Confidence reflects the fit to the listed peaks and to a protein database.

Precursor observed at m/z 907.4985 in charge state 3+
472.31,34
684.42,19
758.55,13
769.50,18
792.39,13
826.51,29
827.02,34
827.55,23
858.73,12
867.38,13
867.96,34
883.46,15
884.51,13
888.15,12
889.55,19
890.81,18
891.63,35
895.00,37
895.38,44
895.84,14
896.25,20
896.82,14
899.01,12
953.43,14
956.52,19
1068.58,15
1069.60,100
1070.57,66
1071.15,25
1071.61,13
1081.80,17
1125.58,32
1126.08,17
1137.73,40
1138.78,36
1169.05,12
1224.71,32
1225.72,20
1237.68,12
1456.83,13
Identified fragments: 472.31 [y4], 684.42 [y6], 1137.73 [y11], 1224.71 [y12], 826.51 [y16++], 883.46 [y17++], 956.52 [b5], 1069.60 [b6], 1237.68 [b8], 792.39 [b11++], 1068.58 [b17++], 1125.58 [b18++], 1169.05 [b19++], 1070.57 [b6 13C], 1138.78 [y11 13C], 1225.72 [y12 13C]
Peptide: [+304.2071]-SLC[+57.0215]YQLPAC[+57.0215]VSPGVTVVISPLR
Posterior probability: 0.90
Mods: a TMTpro tag on the N-terminus, carbamidomethylation on C3 and carbamidomethylation on C9 | Theoretical neutral mass: 2719.4726 Da | Cleavages seen: 9 of 21 | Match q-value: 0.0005 | From protein: RecQ-like DNA helicase BLM (BLM, P54132) | Residues: 696-717 | Neutral mass: 2719.474 Da | Stretches of unproven order: S1-Q5, P7-A8, C9-V10, P12-V16, P20-R22

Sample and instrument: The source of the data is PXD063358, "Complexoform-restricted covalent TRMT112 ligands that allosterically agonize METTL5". Biological source: Homo sapiens. Conditions of this sample: strain: Ramos; material: cells; extract: streptavidin enrichment of probe-labelled proteins (protein-directed ABPP); method: TMT multiplex, MS3, Orbitrap; multiplexed conditions: DMSO or competitors FWG-1A, FWG-1B, FWG-2A, FWG-2B (50 µM, 3 h) followed by alkyne probes FWG-3A, FWG-3B, FWG-4A, FWG-4B (10 µM, 1 h); fraction: 01. The enzyme used for digestion was trypsin. Fragmentation: CID. MS2 resolution: low (0.5 m/z tolerance).